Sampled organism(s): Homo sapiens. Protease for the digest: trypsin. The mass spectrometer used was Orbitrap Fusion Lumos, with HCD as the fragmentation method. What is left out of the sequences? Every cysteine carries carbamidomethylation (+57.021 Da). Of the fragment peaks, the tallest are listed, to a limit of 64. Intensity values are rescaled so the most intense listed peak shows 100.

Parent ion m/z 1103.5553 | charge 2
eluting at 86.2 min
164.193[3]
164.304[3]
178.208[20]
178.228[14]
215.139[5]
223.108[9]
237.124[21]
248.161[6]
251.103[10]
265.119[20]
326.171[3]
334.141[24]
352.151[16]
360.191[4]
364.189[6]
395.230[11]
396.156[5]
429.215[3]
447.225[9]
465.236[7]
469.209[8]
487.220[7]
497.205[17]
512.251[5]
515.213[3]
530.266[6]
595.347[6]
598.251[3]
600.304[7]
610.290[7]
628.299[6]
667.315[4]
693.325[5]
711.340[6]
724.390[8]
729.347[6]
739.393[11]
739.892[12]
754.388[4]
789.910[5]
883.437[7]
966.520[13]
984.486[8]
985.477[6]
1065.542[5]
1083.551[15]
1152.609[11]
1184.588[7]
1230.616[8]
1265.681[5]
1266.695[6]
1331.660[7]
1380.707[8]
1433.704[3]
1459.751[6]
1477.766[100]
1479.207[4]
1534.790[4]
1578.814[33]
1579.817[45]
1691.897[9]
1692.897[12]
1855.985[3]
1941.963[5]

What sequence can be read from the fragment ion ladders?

Precursor: m/z 1103.5553; charge: 2+; neutral mass: 2205.096 Da.

Reading the y ions from the C-terminus, with water plus a proton (19.018) as the start:
y2 248.161: +229.143 = maybe K + T; order not shown
y3 395.230: +147.069 = F
y5 595.347: +200.117 = maybe L/I + S, or T + V; order not shown
y6 724.390: +129.043 = E
y? 966.520: +242.130 = maybe E + L/I, or K + N; order not shown
y? 1152.609: +186.089 = W
y? 1265.681: +113.072 = L/I
y? 1380.707: +115.026 = D
y? 1477.766: +97.059 = P
y? 1578.814: +101.048 = T
y? 1691.897: +113.083 = L/I
Whole peptide (MH+) minus the last y ion: 514.21 = a gap, not read here

Here is the b series, read from the N-terminus and starting from a proton (1.007):
b2 265.119: +264.112 = maybe T + Y; order not shown
b3 352.151: +87.032 = S
b4 515.213: +163.062 = Y
b5 628.299: +113.086 = L/I
b6 729.347: +101.048 = T

Partial sequence: <gap 264.112>SYLTPDLW<gap 242.130>E<gap 200.117>F<gap 229.143>. Leu and Ile weigh the same, so both are written L.

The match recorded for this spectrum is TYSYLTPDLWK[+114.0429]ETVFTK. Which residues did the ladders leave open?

- TY: calculated 264.111, observed 264.112
- K[+114.0429]: calculated 242.138, observed 242.130
- TV: calculated 200.116, observed 200.117
- TK: calculated 229.143, observed 229.143
The whole peptide comes to 2205.099 Da, against 2205.096 measured.

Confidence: firm, 99%
Ion assignments: 215.139 int. LT; 223.108 int. YS-28; 237.124 a2; 248.161 y2; 251.103 int. YS; 265.119 b2; 326.171 int. PDL; 334.141 b3-18; 352.151 b3; 364.189 int. SYL; 395.230 y3; 465.236 int. SYLT; 487.220 a4; 497.205 b4-18; 512.251 int. PDLW; 515.213 b4; 595.347 y5; 600.304 a5; 610.290 b5-18; 628.299 b5; 711.340 b6-18; 724.390 y6; 729.347 b6; 739.393 y11^2; 739.892 y11^2 13C; 754.388 int. PDLWK[+114.0429]; 789.910 y12^2; 883.437 int. PDLWK[+114.0429]E; 966.520 y7; 1152.609 y8; 1265.681 y9; 1266.695 y9 13C; 1380.707 y10; 1459.751 y11-18; 1477.766 y11; 1578.814 y12; 1579.817 y12 13C; 1691.897 y13; 1692.897 y13 13C